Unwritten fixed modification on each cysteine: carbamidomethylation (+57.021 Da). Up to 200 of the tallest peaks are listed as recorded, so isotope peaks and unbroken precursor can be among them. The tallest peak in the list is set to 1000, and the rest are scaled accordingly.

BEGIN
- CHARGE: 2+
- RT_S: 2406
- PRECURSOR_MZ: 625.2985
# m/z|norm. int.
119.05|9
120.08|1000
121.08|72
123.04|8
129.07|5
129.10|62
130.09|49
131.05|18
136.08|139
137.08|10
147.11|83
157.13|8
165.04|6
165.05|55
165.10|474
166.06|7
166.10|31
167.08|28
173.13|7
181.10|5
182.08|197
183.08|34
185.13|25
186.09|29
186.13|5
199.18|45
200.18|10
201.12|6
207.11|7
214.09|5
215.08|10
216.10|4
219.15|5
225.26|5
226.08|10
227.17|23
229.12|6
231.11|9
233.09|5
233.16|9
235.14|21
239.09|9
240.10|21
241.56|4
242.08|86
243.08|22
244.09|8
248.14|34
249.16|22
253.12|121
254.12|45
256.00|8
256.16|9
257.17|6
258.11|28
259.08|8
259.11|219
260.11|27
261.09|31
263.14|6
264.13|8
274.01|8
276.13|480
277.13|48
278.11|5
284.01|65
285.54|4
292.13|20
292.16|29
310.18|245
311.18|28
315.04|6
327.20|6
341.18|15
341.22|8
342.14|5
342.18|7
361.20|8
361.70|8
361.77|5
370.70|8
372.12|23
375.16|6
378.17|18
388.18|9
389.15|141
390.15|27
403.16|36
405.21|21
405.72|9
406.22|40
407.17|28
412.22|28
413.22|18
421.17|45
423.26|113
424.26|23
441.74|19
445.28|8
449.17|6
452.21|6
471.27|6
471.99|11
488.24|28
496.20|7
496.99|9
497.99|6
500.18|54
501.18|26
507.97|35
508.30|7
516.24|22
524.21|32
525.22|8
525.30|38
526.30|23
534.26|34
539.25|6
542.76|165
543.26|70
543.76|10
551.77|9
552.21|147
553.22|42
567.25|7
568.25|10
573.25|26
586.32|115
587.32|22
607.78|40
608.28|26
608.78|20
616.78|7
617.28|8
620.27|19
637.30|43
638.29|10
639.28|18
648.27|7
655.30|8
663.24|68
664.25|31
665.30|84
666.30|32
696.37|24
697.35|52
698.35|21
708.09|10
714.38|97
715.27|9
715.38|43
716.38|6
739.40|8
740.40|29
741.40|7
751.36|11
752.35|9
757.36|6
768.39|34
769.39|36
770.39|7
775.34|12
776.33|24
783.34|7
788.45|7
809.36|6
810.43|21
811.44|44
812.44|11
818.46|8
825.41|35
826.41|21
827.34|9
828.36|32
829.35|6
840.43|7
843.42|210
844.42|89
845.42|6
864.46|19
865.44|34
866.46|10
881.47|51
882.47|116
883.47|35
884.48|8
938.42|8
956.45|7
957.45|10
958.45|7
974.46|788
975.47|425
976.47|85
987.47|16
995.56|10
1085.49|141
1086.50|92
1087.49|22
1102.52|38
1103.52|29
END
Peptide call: FQMEQYIYK - high
Calculated mass: 1248.5849 Da
Precursor error: -2.0 ppm
Matched intensity: 61%
Bond coverage: 8 of 8
Protein: Small ribosomal subunit protein uS2 (RPSA, P08865)
Organism: Homo sapiens
Precursor neutral mass: 1248.582 Da
Interpreted peaks:
147.11: y1
310.18: y2
423.26: y3
586.32: y4
714.38: y5
843.42: y6
974.46: y7
1102.52: y8
551.77: y8²⁺
276.13: b2
407.17: b3
827.34: b6
129.10: y1-H2O
130.09: y1-NH3
292.16: y2-H2O
697.35: y5-NH3
825.41: y6-H2O
956.45: y7-H2O
542.76: y8-H2O²⁺
259.11: b2-NH3
248.14: a2
616.78: precursor-NH3²⁺
233.09: ME-CO internal
240.10: EQ-H2O internal
243.08: ME-H2O internal
258.11: EQ internal
261.09: ME internal
264.13: QY-CO internal
292.13: QY internal
389.15: QME internal
403.16: EQY-H2O internal
405.21: QYI internal
421.17: EQY internal
534.26: EQYI internal
552.21: MEQY internal
120.08: imm F
136.08: imm Y
121.08: imm F M+1
137.08: imm Y M+1
260.11: b2-NH3 M+1
311.18: y2 M+1
390.15: QME internal M+1
424.26: y3 M+1
543.26: y8-H2O²⁺ M+1
543.76: y8-H2O²⁺ M+2
553.22: MEQY internal M+1
587.32: y4 M+1
617.28: precursor-NH3²⁺ M+1
698.35: y5-NH3 M+1
715.38: y5 M+1
716.38: y5 M+2
826.41: y6-H2O M+1
844.42: y6 M+1
975.47: y7 M+1
976.47: y7 M+2
1103.52: y8 M+1

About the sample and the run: Sample source (organism): Homo sapiens. The technique used to fragment the peptides was HCD.